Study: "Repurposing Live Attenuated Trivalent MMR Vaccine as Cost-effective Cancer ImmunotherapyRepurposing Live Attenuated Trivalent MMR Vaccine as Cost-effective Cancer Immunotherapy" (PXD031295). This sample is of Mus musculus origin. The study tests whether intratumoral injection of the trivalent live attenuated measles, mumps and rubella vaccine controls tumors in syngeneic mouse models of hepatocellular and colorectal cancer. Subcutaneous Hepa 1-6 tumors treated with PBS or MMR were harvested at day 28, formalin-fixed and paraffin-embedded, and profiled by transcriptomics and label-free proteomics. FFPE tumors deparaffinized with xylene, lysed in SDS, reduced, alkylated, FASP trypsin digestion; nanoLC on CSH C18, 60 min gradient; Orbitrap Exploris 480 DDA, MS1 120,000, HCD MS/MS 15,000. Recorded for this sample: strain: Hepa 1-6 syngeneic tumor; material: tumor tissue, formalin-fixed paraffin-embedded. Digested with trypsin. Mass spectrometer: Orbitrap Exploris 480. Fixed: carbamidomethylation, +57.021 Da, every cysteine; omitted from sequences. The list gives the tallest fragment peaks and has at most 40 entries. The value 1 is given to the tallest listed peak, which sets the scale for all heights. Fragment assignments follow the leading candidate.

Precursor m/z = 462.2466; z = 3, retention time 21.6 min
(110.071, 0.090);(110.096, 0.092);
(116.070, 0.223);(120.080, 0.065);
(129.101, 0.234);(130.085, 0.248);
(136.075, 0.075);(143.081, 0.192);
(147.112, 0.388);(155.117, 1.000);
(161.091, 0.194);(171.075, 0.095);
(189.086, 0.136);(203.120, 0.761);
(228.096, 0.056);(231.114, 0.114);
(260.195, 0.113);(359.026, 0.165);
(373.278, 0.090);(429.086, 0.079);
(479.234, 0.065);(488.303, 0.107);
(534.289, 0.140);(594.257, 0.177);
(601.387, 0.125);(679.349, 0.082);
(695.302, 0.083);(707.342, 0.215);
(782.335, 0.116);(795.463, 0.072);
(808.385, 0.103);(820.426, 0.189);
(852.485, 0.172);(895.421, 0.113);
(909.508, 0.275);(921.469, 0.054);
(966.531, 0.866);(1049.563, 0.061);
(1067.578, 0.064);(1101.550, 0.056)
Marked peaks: 966.531 (y10); 203.120 (a2); 147.112 (y1); 909.508 (y9); 130.085 (y1-NH3); 129.101 (y1-H2O); 161.091 (int. ST-CO); 852.485 (y8); 534.289 (y11++); 189.086 (int. ST); 601.387 (y5); 231.114 (b2); 260.195 (y2); 488.303 (y4); 171.075 (int. ST-H2O); 373.278 (y3); 110.071 (immonium H); 795.463 (y7); 1067.578 (y11); 1049.563 (y11-H2O)
Leading candidate: VMSTGGGGHLDLLK
Probability correct: 0.99
Chemical formula: C59H101N17O19S
Calculated monoisotopic mass: 1383.7180 Da
Error: -0.0 ppm
Matched intensity: 58%
Backbone bonds with an ion: 11 of 13
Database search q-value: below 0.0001
Protein: Polyunsaturated fatty acid lipoxygenase ALOX15 (Alox15, P39654)
Location: 418-431